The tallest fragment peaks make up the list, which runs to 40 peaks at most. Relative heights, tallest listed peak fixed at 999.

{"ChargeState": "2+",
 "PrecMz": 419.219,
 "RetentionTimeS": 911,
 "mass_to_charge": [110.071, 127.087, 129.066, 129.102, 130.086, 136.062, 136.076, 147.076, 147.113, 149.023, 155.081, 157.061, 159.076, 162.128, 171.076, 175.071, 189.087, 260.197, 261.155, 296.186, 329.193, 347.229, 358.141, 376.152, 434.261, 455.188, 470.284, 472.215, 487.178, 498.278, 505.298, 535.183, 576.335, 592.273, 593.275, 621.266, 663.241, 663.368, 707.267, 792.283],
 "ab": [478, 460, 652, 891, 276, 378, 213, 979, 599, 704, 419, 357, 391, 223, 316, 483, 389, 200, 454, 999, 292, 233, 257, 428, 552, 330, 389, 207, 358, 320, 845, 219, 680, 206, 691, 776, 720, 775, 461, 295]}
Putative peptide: SSSAASSLK [almost certain]
Modified residues: none | Elemental formula: C33H60N10O15 | Intensity explained: 36% | Stretches of unproven order: none
What each peak is: y(1)-H2O (129.10), y(1)-NH3 (130.09), a(2) (147.08), y(1) (147.11), b(2)-H2O (157.06), b(2) (175.07), y(2) (260.20), y(3) (347.23), y(4) (434.26), y(5) (505.30), y(6) (576.34), y(7) (663.37)

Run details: In terms of species, the sample is from Homo sapiens. Proteogenomic study of the MHC class I immunopeptidome of primary non-small cell lung cancer tumors, using sample-specific RNA-seq databases to identify MHC I-associated peptides and classify them as mutated or unmutated tumor antigens. All runs are tumor samples from individual patients, some injected twice, with no treatment or control groups. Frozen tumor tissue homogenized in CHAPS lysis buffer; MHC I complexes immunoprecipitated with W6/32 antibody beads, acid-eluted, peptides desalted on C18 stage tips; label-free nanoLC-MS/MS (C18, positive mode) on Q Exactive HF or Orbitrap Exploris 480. The sample: material: lung tumor tissue; clinical group: non-small cell lung carcinoma; extract: MHC class I immunoprecipitation (W6/32), eluted peptides. The peptides were analyzed without enzymatic digestion.